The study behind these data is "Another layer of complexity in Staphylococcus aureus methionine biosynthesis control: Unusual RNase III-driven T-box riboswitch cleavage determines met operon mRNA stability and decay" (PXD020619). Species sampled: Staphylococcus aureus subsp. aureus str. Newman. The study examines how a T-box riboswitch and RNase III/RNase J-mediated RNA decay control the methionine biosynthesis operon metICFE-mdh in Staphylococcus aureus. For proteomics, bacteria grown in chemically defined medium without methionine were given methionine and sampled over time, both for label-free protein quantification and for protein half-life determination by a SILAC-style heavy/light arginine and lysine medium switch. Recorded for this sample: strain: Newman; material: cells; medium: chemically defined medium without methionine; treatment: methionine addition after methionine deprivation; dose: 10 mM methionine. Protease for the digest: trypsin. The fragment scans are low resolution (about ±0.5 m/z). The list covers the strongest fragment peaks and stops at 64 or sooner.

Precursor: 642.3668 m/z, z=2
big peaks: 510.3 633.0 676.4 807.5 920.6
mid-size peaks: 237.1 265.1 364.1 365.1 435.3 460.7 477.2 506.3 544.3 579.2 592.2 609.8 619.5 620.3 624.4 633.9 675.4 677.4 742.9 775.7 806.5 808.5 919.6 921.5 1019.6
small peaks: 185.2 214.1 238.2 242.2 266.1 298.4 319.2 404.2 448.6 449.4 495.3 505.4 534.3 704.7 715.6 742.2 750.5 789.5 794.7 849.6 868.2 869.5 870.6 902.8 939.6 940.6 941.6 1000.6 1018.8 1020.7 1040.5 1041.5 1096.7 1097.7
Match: TYVIMGIANK(+8)R(+10), probability 0.99
Modified residues: a heavy SILAC label on K10 and a heavy SILAC label on R11
Theoretical neutral mass: 1282.7186 Da
Precursor error: +0.3 ppm
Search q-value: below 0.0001
From protein: Enoyl-[acyl-carrier-protein] reductase [NADPH] (NWMN_0881, A0A0H3K7V7)
Residues: 8-18
Observed mass: 1282.719 Da
Ions assigned: y6 676.4, y7 807.5, y9++ 510.3, p-H2O++ 633.0, y8 920.6, b3 364.1, b2 265.1, y4 506.3, a2 237.1, y9 1019.6, y5 619.5, y7 isotope 808.5, y10++ 592.2, y6 isotope 677.4, b4 477.2, b3 isotope 365.1, y8 isotope 921.5, y3 435.3, y7++ 404.2, a4 449.4, y7-H2O 789.5, a7 750.5, y1 185.2, y9 isotope 1020.7